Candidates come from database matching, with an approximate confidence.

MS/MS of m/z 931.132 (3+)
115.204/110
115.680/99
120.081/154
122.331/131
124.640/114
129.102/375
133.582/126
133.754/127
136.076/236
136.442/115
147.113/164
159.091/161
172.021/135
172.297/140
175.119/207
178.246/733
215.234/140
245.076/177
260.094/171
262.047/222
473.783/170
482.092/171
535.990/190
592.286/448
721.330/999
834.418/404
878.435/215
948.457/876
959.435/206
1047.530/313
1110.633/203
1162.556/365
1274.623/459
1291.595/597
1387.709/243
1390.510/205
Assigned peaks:
721.330 y6
948.457 y8
1291.595 y11
1274.623 b11
592.286 y5
834.418 y7
1162.556 y10
1047.530 y9
1387.709 b12
175.119 y1
245.076 internal DE
120.081 F immonium
Best match: FKLQVDELDADLIEDVNIEMSQAR
Probability: 0.90
Mods: none; Elemental formula: C120H195N31O43S; Share of listed intensity explained: 53%; Cleavages seen: 10 of 23; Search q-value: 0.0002; Neutral mass: 2790.374 Da; Order not shown by the fragments: F1-D11, M20-A23

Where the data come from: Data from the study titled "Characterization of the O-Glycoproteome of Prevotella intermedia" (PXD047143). The analysed material came from Prevotella intermedia ATCC 25611 = DSM 20706. Sample details: strain: ATCC 25611. For digestion, trypsin was used. What were the spectra measured on? Orbitrap Fusion Lumos.